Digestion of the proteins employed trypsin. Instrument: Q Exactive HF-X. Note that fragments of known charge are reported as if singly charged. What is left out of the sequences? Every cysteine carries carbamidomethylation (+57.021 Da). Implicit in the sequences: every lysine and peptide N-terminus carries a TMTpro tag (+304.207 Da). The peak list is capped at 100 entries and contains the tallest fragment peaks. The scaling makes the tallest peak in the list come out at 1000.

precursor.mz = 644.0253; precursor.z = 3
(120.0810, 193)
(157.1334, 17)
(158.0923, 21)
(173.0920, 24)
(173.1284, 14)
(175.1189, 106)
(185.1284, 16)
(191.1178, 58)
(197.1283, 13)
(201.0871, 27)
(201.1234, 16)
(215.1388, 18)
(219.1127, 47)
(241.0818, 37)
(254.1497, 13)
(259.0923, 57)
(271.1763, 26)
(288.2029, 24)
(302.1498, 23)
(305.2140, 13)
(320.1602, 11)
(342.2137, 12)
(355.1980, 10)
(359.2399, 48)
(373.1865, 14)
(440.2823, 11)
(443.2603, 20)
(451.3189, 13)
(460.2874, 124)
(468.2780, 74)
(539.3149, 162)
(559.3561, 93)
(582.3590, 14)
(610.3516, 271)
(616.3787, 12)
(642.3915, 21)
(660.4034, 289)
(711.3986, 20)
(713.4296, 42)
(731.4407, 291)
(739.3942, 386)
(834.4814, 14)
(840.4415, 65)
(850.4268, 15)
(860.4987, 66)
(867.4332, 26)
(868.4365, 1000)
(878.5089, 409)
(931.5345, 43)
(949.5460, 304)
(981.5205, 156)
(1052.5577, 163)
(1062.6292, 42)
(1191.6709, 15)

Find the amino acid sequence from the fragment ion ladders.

Given a precursor m/z of 644.0253 and a charge of 3+, the neutral mass equals 1929.054 Da.

Here is the y series, read from the C-terminus and starting from water plus a proton (19.018):
y1 175.1189: +156.1011 = R
y2 288.2029: +113.0840 = L/I
y3 359.2399: +71.0370 = A
y4 460.2874: +101.0475 = T
y5 559.3561: +99.0687 = V
y6 660.4034: +101.0473 = T
y7 731.4407: +71.0373 = A
y8 878.5089: +147.0682 = F
y9 949.5460: +71.0371 = A
y10 1062.6292: +113.0832 = L/I
y11 1191.6709: +129.0417 = E
Step from the final y ion to the whole peptide (MH+): 738.39 = an unresolved gap

The b series is read from the N-terminus and starts from a proton (1.007):
b1 468.2780: +467.2707 = Y with the terminal +304.21
b2 539.3149: +71.0369 = A
b3 610.3516: +71.0367 = A
b4 739.3942: +129.0426 = E
b5 868.4365: +129.0423 = E
b6 981.5205: +113.0840 = L/I
b7 1052.5577: +71.0372 = A

With a calculated mass of 1929.053 Da, YAAEEIAFATVTALR is the matched peptide. The masses do not tell L from I, so that choice is not read from the ladders.

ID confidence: 99%
Identified fragments: y1 175.1189, y2 288.2029, y3 359.2399, y4 460.2874, y5 559.3561, y6 660.4034, y7 731.4407, y8 878.5089, y9 949.5460, y10 1062.6292, y11 1191.6709, b1 468.2780, b2 539.3149, b3 610.3516, b4 739.3942, b5 868.4365, b6 981.5205, b7 1052.5577, y1-NH3 158.0923, y2-NH3 271.1763, y3-NH3 342.2137, y4-NH3 443.2603, y6-H2O 642.3915, y7-H2O 713.4296, y8-H2O 860.4987, y9-H2O 931.5345, b5-H2O 850.4268, a1 440.2823, a3 582.3590, a4 711.3986, a5 840.4415, internal-IA-CO 157.1334, internal-AT 173.0920, internal-TV-CO 173.1284, internal-IA 185.1284, internal-AF-CO 191.1178, internal-AE 201.0871, internal-TV 201.1234, internal-AF 219.1127, internal-EE-H2O 241.0818, internal-EE 259.0923, internal-FAT-H2O 302.1498, internal-FAT 320.1602, F immonium 120.0810, intact tag 305.2140